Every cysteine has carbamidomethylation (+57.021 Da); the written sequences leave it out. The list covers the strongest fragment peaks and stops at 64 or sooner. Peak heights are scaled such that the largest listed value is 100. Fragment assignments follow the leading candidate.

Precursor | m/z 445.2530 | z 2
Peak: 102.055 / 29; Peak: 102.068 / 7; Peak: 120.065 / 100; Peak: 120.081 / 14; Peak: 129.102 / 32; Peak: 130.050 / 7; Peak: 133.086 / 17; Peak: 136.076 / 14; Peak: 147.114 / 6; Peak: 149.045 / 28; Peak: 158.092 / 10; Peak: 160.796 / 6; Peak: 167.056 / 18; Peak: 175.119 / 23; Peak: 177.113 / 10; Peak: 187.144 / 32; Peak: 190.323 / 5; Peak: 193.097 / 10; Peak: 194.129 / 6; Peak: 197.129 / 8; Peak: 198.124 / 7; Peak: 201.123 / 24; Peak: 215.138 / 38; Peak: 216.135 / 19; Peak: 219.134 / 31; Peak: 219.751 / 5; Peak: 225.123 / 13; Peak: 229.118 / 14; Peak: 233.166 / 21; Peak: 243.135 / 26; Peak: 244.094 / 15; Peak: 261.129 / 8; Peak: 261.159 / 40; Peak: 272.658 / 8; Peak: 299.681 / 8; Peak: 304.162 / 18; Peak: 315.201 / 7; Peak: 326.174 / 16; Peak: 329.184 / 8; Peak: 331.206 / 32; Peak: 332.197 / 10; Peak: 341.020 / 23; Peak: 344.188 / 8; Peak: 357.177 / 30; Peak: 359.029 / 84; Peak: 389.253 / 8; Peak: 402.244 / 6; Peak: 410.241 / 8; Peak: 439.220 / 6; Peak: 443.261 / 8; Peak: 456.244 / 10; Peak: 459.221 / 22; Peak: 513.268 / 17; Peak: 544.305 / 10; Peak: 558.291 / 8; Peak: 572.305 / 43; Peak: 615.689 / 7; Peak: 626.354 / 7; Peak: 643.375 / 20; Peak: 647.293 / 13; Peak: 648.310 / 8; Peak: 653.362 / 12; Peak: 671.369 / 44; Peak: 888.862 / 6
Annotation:
- y1 +T, 120.07
- y2 +V, 219.13
- b2 +SK, 216.14
- b4 +QD, 459.22
- b5 +L, 572.31
- b6 +V, 671.37
- y1-H2O, 102.06
- y2-H2O, 201.12
- b2-H2O, 198.12
- b6-H2O, 653.36
- a6, 643.38
- internal-QDL, 357.18
- internal-QDLV, 456.24
Interpretation: SKQDLVVT, probability 99%
Modifications: none; Monoisotopic mass: 888.4916 Da; Matched intensity: 34%; Bonds covered: 5 of 7; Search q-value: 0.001; Cleavage: one end was not made by the enzyme

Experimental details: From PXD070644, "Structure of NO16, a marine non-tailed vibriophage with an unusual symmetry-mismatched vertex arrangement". Species in the dataset: Vibrio anguillarum and Elsinorevirus NO16. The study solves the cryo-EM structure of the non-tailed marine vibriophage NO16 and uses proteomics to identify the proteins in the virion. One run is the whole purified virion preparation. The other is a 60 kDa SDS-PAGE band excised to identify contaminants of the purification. Conditions of this sample: strain: NO16; material: purified virions; extract: S-Trap trypsin digestion; genome: MH730557. The protease used was trypsin. Recorded with HCD fragmentation (instrument: Orbitrap Exploris 240).